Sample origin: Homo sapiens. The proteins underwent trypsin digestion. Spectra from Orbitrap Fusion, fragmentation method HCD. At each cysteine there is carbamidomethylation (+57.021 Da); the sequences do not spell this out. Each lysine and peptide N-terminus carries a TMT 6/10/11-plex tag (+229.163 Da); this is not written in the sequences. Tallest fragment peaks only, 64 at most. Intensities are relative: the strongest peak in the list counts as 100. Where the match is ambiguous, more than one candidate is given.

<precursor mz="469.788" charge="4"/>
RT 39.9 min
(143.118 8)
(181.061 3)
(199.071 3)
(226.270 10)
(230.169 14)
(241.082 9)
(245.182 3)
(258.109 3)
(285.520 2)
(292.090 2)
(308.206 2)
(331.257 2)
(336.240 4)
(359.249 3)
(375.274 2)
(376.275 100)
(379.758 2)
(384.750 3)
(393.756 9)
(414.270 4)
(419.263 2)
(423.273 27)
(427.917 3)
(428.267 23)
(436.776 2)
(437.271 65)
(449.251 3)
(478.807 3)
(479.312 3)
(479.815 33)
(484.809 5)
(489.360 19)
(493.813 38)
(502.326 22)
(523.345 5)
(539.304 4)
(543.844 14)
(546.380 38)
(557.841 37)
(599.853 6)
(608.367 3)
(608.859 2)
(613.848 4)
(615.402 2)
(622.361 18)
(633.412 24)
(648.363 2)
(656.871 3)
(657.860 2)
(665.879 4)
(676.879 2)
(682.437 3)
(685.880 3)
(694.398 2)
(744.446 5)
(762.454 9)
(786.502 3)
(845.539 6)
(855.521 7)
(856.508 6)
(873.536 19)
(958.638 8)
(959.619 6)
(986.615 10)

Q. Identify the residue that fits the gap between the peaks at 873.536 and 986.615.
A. That is a gap of 113.079, so it matches leucine or isoleucine (L/I) (residue mass 113.084).

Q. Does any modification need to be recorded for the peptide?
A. No modification to report.

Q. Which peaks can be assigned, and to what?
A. 230.169 is whole tag; 245.182 is y2++; 258.109 is internal QE; 308.206 is y4-H2O++; 359.249 is y1-NH3; 376.275 is y1; 384.750 is b5-H2O++; 393.756 is b5++; 428.267 is b6-H2O++; 437.271 is b6++; 484.809 is b7-H2O++; 489.360 is y2; 493.813 is b7++; 546.380 is y3; 557.841 is b8++; 613.848 is b9-NH3++; 615.402 is y4-H2O; 622.361 is b9++; 633.412 is y4; 656.871 is b10-H2O++; 665.879 is b10++; 682.437 is b4-NH3; 685.880 is b11-NH3++; 744.446 is y5-H2O; 762.454 is y5; 786.502 is b5; 845.539 is a6; 855.521 is b6-H2O; 856.508 is b6-NH3; 873.536 is b6; 986.615 is b7

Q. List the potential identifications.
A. RLTVSSLQESGLK (99%)

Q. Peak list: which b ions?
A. b5, b6, b7, b8, b9 and b10.

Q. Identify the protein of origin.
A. Filamin-A (FLNA, P21333), residues 2334 to 2346.

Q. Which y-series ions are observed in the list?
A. y1, y2, y3, y4 and y5.